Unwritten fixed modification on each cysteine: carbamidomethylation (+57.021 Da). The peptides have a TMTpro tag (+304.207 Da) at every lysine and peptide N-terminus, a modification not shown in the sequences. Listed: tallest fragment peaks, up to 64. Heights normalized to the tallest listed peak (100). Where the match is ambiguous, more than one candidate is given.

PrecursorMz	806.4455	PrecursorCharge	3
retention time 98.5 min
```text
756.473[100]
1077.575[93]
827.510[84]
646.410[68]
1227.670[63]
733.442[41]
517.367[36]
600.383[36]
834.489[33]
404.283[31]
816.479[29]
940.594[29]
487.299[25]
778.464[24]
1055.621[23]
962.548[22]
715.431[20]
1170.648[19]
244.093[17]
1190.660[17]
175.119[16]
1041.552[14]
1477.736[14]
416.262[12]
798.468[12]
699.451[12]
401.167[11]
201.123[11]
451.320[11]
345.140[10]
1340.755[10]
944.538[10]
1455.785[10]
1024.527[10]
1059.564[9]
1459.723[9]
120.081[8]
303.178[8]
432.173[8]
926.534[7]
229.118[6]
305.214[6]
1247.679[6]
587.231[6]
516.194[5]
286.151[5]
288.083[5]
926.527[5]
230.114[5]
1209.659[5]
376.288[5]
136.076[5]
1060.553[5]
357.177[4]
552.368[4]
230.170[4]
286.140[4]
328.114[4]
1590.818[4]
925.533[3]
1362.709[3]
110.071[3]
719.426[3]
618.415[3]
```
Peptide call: VIESTQDLGN[Deamidated]DLAGVLALQR - 0.99
PTMs: deamidation on N10 | Precursor error: +0.5 ppm | Share of listed intensity explained: 89% | Backbone bonds with an ion: 19 of 19 | From protein: Spectrin beta chain, non-erythrocytic 2 (Sptbn2, Q9QWN8) | Measured neutral mass: 2416.315 Da | Residues the ladder does not order: none
Ion assignments: 175.119 (y(1)), 201.123 (DL-CO internal), 229.118 (DL internal), 230.114 (TQ internal), 244.093 (QD internal), 286.140 (DLG internal), 286.151 (y(2)-NH3), 288.083 (GN[Deamidated]D internal), 303.178 (y(2)), 305.214 (whole tag), 345.140 (TQD internal), 357.177 (QDL internal), 376.288 (a(1)), 401.167 (DLGN[Deamidated] internal), 404.283 (b(1)), 416.262 (y(3)), 432.173 (STQD internal), 487.299 (y(4)), 517.367 (b(2)), 600.383 (y(5)), 618.415 (a(3)), 646.410 (b(3)), 699.451 (y(6)), 715.431 (b(4)-H2O), 733.442 (b(4)), 756.473 (y(7)), 816.479 (b(5)-H2O), 827.510 (y(8)), 834.489 (b(5)), 940.594 (y(9)), 944.538 (b(6)-H2O), 962.548 (b(6)), 1055.621 (y(10)), 1059.564 (b(7)-H2O), 1060.553 (b(7)-NH3), 1077.575 (b(7)), 1170.648 (y(11)), 1190.660 (b(8)), 1209.659 (y(12)-H2O), 1227.670 (y(12)), 1247.679 (b(9)), 1340.755 (y(13)), 1362.709 (b(10)), 1455.785 (y(14)), 1459.723 (b(11)-H2O), 1477.736 (b(11)), 1590.818 (b(12))

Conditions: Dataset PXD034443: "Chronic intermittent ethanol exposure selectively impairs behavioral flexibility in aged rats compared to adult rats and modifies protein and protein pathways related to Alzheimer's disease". Taxonomy: Rattus norvegicus. Sample conditions: material: hippocampus; time: young adult (8 weeks old at start); tmt mix: ethanol gavage and water gavage rats; fraction: 22. Protease: trypsin. Measurements were performed with Q Exactive HF as the instrument.